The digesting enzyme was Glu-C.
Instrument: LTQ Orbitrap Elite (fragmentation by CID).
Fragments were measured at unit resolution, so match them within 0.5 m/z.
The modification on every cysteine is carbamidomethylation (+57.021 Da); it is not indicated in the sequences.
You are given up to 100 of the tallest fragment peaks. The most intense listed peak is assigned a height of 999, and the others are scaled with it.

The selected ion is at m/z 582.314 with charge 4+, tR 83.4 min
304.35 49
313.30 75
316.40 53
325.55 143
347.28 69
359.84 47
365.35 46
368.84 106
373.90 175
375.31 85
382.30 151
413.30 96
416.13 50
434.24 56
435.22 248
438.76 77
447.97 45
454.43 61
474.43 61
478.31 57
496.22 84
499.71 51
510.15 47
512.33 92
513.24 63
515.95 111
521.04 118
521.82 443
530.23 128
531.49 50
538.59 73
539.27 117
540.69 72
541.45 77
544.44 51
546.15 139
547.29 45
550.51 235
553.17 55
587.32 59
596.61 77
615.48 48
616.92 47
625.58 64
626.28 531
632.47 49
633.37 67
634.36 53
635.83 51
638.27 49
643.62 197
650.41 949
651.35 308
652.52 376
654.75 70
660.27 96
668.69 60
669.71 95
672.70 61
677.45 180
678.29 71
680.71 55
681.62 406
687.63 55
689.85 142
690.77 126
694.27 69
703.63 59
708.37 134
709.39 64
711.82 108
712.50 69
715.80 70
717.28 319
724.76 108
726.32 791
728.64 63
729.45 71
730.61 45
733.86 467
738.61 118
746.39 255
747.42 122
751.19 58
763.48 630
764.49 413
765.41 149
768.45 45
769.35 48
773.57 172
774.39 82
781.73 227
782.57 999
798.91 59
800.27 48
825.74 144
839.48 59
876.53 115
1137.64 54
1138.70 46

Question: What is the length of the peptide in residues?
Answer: A total of 21 residues.

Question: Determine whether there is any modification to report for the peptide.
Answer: None to report.

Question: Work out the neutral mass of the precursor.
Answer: Take the m/z, subtract 1.00728, multiply what remains by 4, and you get 2325.227 Da.

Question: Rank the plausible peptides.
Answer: {"ARGKTYSPSQIGGFILSKMRE": "99%"}

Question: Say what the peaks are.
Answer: {"y(2)": 304.35, "y(6)++": 382.30, "b(4)": 413.30, "y(3)": 435.22, "y(8)++": 512.33, "y(14)+++": 521.82, "b(10)++": 539.27, "y(11)++": 626.28, "b(13)-H2O++": 643.62, "y(5)": 650.41, "y(5) M+1": 651.35, "b(13)++": 652.52, "b(6)": 677.45, "b(6) M+1": 678.29, "y(18)+++": 681.62, "y(12)++": 689.85, "b(14)++": 726.32, "y(13)++": 733.86, "y(6)": 763.48, "y(15)++": 825.74, "y(7)": 876.53, "y(10)": 1137.64, "y(10) M+1": 1138.70}

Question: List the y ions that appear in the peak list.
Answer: y2, y3, y5, y6, y7, y8, y10, y11, y12, y13, y14, y15 and y18.